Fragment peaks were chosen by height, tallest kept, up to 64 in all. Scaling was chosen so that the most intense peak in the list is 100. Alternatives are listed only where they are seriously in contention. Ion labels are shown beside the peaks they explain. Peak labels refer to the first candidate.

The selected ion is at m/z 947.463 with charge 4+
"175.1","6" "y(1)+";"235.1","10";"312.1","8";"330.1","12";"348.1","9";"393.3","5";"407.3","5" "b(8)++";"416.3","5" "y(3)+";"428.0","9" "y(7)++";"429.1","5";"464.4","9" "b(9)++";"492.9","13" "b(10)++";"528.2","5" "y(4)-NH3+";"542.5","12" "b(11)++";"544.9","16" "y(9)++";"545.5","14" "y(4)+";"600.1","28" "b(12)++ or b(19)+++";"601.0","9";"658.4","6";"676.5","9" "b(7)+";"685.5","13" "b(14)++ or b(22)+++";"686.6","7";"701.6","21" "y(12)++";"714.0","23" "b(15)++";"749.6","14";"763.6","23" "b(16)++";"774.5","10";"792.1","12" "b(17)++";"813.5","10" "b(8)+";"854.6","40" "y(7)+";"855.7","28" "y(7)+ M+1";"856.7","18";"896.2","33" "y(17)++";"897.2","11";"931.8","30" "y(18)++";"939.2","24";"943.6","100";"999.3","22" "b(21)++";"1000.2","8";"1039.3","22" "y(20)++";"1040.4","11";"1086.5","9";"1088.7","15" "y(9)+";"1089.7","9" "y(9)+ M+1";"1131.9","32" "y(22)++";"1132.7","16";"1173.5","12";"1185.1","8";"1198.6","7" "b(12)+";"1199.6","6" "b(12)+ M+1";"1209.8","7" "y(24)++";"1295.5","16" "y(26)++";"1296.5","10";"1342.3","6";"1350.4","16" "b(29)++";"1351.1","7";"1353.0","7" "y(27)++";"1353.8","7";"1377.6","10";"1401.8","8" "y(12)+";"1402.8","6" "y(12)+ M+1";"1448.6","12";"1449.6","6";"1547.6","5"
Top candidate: NRGSGFGHNGVDGNGVGQSQAGSGSTPSEPHPVLEKLR
Confidence in the match: confident
Modified residues: none
Formula: C157H248N54O56
Bonds covered: 19 of 37
Protein: YTH domain-containing family protein 2 (YTHDF2, Q9Y5A9)
Residues: 356-393
Order not shown by the fragments: N1-G7, G13-N14, S19-Q20, G22-T26, P27-E29, P30-H31, P32-L34, K36-L37

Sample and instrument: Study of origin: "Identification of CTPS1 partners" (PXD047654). The sample was prepared from Homo sapiens. Sample details: strain: HEK293T; material: cells; extract: GFP-Trap immunoprecipitate, on-bead tryptic digest. Protein digestion was performed with trypsin. Spectra were recorded on Orbitrap Fusion using HCD fragmentation. Low-resolution MS/MS; allow 0.5 m/z on fragment masses.